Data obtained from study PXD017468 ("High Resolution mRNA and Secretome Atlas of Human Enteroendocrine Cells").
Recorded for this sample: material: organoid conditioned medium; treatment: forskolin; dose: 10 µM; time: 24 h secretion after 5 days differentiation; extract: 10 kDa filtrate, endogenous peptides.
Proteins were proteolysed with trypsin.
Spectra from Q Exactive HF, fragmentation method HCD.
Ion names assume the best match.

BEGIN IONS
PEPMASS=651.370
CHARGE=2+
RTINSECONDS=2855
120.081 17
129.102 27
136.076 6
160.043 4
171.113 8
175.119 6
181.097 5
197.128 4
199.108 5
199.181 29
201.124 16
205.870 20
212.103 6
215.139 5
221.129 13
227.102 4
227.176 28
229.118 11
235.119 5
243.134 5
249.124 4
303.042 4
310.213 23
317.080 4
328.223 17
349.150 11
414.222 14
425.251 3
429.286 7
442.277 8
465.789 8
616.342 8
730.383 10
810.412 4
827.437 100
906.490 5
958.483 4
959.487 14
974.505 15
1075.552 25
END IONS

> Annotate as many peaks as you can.
175.12 y1 +R | 442.28 y4 +PGL | 616.34 y6 +SS | 730.38 y7 +N | 827.44 y8 +P | 414.22 y8^2+ | 974.51 y9 +F | 1075.55 y10 +T | 227.18 b2 +LL | 328.22 b3 +T | 425.25 y4-NH3 | 810.41 y8-NH3 | 310.21 b3-H2O | 199.18 a2 | 171.11 internal-GL | 197.13 internal-LT-H2O | 212.10 internal-PN | 215.14 internal-LT | 221.13 internal-TF-CO | 249.12 internal-TF | 120.08 immonium F

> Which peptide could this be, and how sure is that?
LLTFPNSSPGLR 0.99